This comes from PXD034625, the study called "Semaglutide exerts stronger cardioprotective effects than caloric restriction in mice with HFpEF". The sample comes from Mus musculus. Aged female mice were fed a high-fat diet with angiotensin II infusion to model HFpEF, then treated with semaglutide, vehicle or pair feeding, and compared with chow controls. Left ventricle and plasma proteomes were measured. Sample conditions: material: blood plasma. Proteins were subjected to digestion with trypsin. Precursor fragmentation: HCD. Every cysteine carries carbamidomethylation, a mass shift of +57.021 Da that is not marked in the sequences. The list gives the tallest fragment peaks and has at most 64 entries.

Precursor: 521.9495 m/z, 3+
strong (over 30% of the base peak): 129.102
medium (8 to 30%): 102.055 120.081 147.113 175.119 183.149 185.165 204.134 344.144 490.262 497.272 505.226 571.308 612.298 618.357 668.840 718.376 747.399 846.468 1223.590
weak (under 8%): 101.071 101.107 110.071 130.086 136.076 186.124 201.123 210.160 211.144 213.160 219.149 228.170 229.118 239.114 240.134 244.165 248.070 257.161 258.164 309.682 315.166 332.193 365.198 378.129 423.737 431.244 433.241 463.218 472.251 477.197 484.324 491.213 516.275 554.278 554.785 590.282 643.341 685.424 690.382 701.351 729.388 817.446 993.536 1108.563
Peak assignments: 147.113 is y1 +K; 204.134 is y2 +G; 332.193 is y3 +Q; 433.241 is y4 +T; 490.262 is y5 +G; 618.357 is y6 +K; 309.682 is y6^2; 747.399 is y7 +E; 846.468 is y8 +V; 423.737 is y8^2; 993.536 is y9 +F; 497.272 is y9^2; 1108.563 is y10 +D; 554.785 is y10^2; 1223.590 is y11 +N(+0.98); 612.298 is y11^2; 668.840 is y12^2 +I; 228.170 is b2 +KV; 571.308 is b5 +IN(+0.98)D; 718.376 is b6 +F; 817.446 is b7 +V; 129.102 is y1-H2O; 130.086 is y1-NH3; 186.124 is y2-H2O; 315.166 is y3-NH3; 472.251 is y5-H2O; 729.388 is y7-H2O; 365.198 is y7-H2O^2; 210.160 is b2-H2O; 211.144 is b2-NH3; 554.278 is b5-NH3; 701.351 is b6-NH3; 101.107 is a1; 690.382 is a6; 516.275 is prec-NH3^3; 185.165 is internal VI-CO; 201.123 is internal IN(+0.98)-CO; 213.160 is internal VI; 229.118 is internal IN(+0.98); 344.144 is internal IN(+0.98)D; 378.129 is internal N(+0.98)DF; 477.197 is internal N(+0.98)DFV; 491.213 is internal IN(+0.98)DF; 101.071 is Q immonium; 102.055 is E immonium; 120.081 is F immonium
Candidates:
  KVIN(+0.98)DFVEKGTQGK	0.99
Formula: C69H114N18O23
Monoisotopic mass: 1562.8304 Da
Share of listed intensity explained: 83%
Bonds covered: 12 of 13
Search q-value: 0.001
Order taken from the database: K1-V2